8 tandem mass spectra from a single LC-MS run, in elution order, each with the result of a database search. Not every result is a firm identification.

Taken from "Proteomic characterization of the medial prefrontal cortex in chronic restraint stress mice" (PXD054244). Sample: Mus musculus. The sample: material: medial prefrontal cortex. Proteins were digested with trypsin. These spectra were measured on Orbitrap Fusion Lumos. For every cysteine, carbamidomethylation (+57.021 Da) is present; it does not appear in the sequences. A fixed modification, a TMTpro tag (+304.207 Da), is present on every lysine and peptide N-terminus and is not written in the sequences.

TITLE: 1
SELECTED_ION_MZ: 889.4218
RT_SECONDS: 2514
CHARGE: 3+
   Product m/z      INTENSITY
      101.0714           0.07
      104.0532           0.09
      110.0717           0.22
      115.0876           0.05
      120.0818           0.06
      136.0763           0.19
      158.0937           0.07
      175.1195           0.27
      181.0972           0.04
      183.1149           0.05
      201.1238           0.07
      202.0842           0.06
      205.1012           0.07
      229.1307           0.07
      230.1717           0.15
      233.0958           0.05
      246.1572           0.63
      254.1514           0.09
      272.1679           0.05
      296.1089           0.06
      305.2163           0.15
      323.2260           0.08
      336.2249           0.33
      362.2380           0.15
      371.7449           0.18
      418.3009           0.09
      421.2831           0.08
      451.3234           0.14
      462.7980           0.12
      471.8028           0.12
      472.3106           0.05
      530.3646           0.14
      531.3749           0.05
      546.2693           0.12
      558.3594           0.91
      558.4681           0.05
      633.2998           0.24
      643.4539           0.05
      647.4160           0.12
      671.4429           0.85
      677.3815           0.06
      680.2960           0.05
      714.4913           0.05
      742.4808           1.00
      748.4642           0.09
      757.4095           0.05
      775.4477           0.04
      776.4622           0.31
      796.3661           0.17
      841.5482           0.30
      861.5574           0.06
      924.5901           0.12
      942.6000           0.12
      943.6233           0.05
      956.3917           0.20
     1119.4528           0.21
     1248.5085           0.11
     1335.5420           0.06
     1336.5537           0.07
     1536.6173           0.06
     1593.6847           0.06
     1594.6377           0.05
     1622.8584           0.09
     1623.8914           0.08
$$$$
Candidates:
- GPVLAVTMGSNSEYCYSGGADAR - almost certain
Mass error: -0.0 ppm
Cleavages seen: 17 of 22
Order not fixed by the main ion series: P2-V3, M8-G9, S10-N11, G18-A20
Peak annotations: 175.1195 y1, 246.1572 y2, 181.0972 y3^2, 546.2693 y6, 633.2998 y7, 796.3661 y8, 956.3917 y9, 1119.4528 y10, 1248.5085 y11, 1335.5420 y12, 1536.6173 y14, 362.2380 b1, 558.3594 b3, 671.4429 b4, 742.4808 b5, 841.5482 b6, 942.6000 b7, 158.0937 y1-NH3, 229.1307 y2-NH3, 924.5901 b7-H2O, 530.3646 a3, 643.4539 a4, 714.4913 a5, 183.1149 int(VT-H2O), 201.1238 int(VT), 202.0842 int(SN), 205.1012 int(TM-CO), 233.0958 int(TM), 104.0532 Imm-M, 136.0763 Imm-Y, 305.2163 cleaved tag, 1336.5537 y12 13C

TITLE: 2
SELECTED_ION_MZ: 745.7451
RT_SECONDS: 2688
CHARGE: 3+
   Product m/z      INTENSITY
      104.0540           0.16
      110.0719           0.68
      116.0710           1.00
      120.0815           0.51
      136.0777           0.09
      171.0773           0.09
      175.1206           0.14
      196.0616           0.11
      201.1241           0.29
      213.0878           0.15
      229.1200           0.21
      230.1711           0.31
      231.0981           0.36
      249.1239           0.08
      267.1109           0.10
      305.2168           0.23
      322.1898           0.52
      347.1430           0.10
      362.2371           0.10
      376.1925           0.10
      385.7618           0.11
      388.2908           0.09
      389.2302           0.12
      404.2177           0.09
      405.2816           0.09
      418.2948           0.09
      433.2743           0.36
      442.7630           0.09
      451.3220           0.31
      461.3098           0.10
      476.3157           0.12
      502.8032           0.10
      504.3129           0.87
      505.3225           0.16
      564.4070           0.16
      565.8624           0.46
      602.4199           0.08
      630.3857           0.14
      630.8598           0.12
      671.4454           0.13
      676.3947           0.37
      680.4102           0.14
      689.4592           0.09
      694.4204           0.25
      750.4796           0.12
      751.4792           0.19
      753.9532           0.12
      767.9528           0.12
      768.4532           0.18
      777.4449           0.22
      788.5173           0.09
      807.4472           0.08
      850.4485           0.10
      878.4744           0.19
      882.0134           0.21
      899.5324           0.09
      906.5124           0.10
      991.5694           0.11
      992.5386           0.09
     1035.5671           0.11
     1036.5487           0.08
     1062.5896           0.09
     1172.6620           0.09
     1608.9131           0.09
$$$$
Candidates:
- GAAPPKQEFLDIEDP - almost certain
Mass error: +2.4 ppm
Cleavages seen: 9 of 14
Order not fixed by the main ion series: P4-K6, Q7-E8, L10-D11, I12-E13
Peak annotations: 116.0710 y1, 231.0981 y2, 362.2371 b1, 433.2743 b2, 504.3129 b3, 565.8624 b6^2, 694.4204 b8^2, 767.9528 b9^2, 882.0134 b11^2, 213.0878 y2-H2O, 680.4102 b5-H2O, 405.2816 a2, 476.3157 a3, 120.0815 Imm-F, 305.2168 cleaved tag, 768.4532 b9^2 13C

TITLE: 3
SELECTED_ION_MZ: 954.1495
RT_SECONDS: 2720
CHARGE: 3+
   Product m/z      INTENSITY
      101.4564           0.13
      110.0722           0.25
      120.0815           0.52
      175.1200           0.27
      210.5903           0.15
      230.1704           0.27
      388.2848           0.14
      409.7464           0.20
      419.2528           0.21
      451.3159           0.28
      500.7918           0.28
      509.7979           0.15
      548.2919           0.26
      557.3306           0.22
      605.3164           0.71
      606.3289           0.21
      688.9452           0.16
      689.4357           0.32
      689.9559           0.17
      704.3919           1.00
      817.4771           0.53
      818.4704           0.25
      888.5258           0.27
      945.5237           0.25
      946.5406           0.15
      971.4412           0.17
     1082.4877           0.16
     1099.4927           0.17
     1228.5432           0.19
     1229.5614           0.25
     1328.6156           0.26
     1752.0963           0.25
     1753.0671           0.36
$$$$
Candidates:
- NADVIAGFDGGVIVEQGNHDELMR - highly likely
Mass error: +4.2 ppm
Cleavages seen: 11 of 23
Order not fixed by the main ion series: A2-D3, F8-V14, G17-D20, E21-M23
Peak annotations: 175.1200 y1, 548.2919 y4, 971.4412 y8, 1099.4927 y9, 1228.5432 y10, 419.2528 b1, 605.3164 b3, 704.3919 b4, 817.4771 b5, 888.5258 b6, 945.5237 b7, 1082.4877 y9-NH3, 110.0722 Imm-H, 120.0815 Imm-F

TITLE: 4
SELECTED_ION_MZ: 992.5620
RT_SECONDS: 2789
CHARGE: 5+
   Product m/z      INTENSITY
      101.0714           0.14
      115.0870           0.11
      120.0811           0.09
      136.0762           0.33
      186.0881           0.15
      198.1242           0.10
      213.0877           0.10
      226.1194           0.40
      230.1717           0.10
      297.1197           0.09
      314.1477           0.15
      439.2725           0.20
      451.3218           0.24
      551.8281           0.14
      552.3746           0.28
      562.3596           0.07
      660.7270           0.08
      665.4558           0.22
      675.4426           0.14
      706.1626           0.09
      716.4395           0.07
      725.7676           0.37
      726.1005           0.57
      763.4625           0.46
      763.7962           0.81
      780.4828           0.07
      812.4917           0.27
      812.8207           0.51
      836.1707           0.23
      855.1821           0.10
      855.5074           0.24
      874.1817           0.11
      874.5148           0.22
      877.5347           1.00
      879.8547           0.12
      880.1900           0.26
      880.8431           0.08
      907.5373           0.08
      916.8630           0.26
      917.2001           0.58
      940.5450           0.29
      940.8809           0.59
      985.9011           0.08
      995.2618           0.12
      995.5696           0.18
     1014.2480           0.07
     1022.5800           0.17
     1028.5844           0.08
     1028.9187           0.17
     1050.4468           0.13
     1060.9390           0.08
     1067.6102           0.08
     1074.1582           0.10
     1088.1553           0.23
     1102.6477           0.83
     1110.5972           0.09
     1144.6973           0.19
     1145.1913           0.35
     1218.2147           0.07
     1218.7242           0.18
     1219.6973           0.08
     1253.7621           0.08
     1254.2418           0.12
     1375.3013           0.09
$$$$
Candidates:
- GVTIPYRPKPSSSPVIFAGGQAYTIQGQYAIPQPDLTK - highly likely
Mass error: +4.2 ppm
Cleavages seen: 17 of 37
Order not fixed by the main ion series: G1-T3, P5-V15, Y23-T24, I25-I31, P32-Q33
Peak annotations: 451.3218 y1, 552.3746 y2, 665.4558 y3, 780.4828 y4, 877.5347 y5, 439.2725 y5^2, 1102.6477 y7, 551.8281 y7^2, 562.3596 b3, 675.4426 b4, 1088.1553 b15^2, 725.7676 b15^3, 1144.6973 b16^2, 763.4625 b16^3, 1218.2147 b17^2, 812.4917 b17^3, 1253.7621 b18^2, 836.1707 b18^3, 855.1821 b19^3, 874.1817 b20^3, 916.8630 b21^3, 940.5450 b22^3, 1028.5844 b24^3, 186.0881 int(GQ), 198.1242 int(PQ-CO), 213.0877 int(PD), 226.1194 int(PQ), 314.1477 int(QGQ), 101.0714 Imm-Q, 120.0811 Imm-F, 136.0762 Imm-Y, 726.1005 b15^3 13C, 763.7962 b16^3 13C, 812.8207 b17^3 13C, 874.5148 b20^3 13C, 917.2001 b21^3 13C, 940.8809 b22^3 13C, 1028.9187 b24^3 13C, 1145.1913 b16^2 13C, 1218.7242 b17^2 13C

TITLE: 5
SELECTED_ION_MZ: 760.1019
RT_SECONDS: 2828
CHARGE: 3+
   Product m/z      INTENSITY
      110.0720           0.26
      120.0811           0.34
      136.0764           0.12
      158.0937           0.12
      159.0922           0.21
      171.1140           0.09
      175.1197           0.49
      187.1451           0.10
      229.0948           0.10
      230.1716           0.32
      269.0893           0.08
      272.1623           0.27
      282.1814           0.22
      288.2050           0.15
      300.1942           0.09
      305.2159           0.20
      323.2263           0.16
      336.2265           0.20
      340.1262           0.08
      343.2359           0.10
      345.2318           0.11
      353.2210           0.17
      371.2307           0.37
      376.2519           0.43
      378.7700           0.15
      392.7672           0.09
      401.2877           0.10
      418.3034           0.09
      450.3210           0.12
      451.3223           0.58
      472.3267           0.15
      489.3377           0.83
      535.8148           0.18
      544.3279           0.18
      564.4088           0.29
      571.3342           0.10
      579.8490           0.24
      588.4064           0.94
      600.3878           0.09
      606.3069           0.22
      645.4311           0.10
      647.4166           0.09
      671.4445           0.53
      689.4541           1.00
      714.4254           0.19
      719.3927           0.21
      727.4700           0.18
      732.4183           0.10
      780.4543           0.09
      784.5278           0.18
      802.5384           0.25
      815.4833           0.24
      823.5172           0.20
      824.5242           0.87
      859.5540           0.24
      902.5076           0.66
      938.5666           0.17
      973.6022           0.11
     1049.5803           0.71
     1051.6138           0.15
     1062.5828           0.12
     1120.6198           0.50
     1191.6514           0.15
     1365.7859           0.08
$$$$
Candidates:
- ALVTLGNNAAFSTNQAIIR - almost certain
Mass error: +3.2 ppm
Cleavages seen: 18 of 18
Order not fixed by the main ion series: none
Peak annotations: 175.1197 y1, 288.2050 y2, 401.2877 y3, 472.3267 y4, 600.3878 y5, 714.4254 y6, 815.4833 y7, 902.5076 y8, 1049.5803 y9, 1120.6198 y10, 1191.6514 y11, 376.2519 b1, 489.3377 b2, 588.4064 b3, 689.4541 b4, 802.5384 b5, 859.5540 b6, 973.6022 b7, 158.0937 y1-NH3, 671.4445 b4-H2O, 784.5278 b5-H2O, 171.1140 int(LG), 229.0948 int(NN), 272.1623 int(TLG), 371.2307 int(VTLG), 120.0811 Imm-F, 305.2159 cleaved tag

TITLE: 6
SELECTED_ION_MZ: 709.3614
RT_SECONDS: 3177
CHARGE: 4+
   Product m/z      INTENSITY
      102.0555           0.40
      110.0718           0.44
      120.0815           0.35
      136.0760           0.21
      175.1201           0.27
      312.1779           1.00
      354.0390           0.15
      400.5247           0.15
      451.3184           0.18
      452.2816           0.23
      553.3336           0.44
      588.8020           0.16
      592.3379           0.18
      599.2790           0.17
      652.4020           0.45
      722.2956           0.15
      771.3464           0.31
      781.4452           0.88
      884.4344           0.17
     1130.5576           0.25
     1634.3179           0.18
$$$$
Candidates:
- FTVELPDCSLTHFVLGDATDHR - highly likely
Mass error: +4.8 ppm
Cleavages seen: 10 of 21
Order not fixed by the main ion series: L5-H12, F13-V14, G16-D17, A18-D20
Peak annotations: 175.1201 y1, 312.1779 y2, 599.2790 y5, 771.3464 y7, 884.4344 y8, 1130.5576 y10, 452.2816 b1, 553.3336 b2, 652.4020 b3, 781.4452 b4, 102.0555 Imm-E, 110.0718 Imm-H, 120.0815 Imm-F

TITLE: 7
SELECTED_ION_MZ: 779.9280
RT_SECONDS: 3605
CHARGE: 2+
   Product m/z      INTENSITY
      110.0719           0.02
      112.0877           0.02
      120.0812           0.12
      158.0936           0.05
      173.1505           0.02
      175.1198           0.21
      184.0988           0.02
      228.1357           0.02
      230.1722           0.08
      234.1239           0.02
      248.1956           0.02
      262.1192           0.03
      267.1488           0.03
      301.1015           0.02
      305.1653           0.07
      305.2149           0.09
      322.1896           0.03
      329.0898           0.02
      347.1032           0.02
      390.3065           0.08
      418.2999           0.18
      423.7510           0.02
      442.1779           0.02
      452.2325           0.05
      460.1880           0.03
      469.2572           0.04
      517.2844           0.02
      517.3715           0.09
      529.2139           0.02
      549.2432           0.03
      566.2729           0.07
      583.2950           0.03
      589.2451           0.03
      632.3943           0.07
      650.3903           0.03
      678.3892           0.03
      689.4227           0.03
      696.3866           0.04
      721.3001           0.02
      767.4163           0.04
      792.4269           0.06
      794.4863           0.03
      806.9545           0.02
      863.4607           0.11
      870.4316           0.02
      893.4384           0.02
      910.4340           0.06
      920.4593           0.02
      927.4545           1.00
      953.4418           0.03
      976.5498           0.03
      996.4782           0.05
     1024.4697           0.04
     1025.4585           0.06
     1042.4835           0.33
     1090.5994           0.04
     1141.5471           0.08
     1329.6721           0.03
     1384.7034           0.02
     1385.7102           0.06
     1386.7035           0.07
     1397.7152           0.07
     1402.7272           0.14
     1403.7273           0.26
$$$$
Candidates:
- IVHCWRPMR - more likely than not
Peak annotations: 175.1198 y1, 1042.4835 y7, 1141.5471 y8, 418.2999 b1, 517.3715 b2, 1384.7034 b8, 158.0936 y1-NH3, 1025.4585 y7-NH3, 390.3065 a1, 110.0719 Imm-H, 112.0877 Imm-R-NH3, 305.2149 cleaved tag

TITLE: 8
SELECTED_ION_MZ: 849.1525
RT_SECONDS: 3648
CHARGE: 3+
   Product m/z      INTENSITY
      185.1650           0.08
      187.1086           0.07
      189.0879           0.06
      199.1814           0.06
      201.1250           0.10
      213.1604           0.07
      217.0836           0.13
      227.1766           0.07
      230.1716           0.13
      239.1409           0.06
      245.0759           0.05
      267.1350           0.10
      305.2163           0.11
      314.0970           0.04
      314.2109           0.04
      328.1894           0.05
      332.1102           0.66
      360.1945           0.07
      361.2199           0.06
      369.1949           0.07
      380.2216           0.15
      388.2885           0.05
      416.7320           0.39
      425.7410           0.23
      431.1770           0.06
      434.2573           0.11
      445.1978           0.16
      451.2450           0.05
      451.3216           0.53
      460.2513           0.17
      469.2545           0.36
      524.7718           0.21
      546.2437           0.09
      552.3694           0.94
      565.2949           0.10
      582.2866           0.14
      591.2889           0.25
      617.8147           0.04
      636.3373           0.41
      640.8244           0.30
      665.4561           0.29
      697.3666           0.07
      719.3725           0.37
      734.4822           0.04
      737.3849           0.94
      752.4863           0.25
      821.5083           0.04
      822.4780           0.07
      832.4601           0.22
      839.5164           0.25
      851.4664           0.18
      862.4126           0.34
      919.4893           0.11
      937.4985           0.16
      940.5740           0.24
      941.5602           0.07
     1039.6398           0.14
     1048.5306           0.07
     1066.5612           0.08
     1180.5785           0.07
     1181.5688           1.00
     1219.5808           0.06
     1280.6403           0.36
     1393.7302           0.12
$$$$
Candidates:
- EMATISEDVIIVTSSLTK - almost certain
Mass error: +5.5 ppm
Cleavages seen: 16 of 17
Order not fixed by the main ion series: I5-S6
Peak annotations: 451.3216 y1, 552.3694 y2, 665.4561 y3, 752.4863 y4, 839.5164 y5, 940.5740 y6, 1039.6398 y7, 434.2573 b1, 565.2949 b2, 636.3373 b3, 737.3849 b4, 937.4985 b6, 1066.5612 b7, 1181.5688 b8, 1280.6403 b9, 1393.7302 b10, 734.4822 y4-H2O, 821.5083 y5-H2O, 822.4780 y5-NH3, 719.3725 b4-H2O, 832.4601 b5-H2O, 919.4893 b6-H2O, 1048.5306 b7-H2O, 185.1650 int(VI-CO), 189.0879 int(TS), 199.1814 int(II-CO), 201.1250 int(IS), 213.1604 int(VI), 217.0836 int(SE), 227.1766 int(II), 245.0759 int(ED), 314.0970 int(SED-H2O), 314.2109 int(IVT), 328.1894 int(DVI), 332.1102 int(SED), 431.1770 int(SEDV), 445.1978 int(ISED), 305.2163 cleaved tag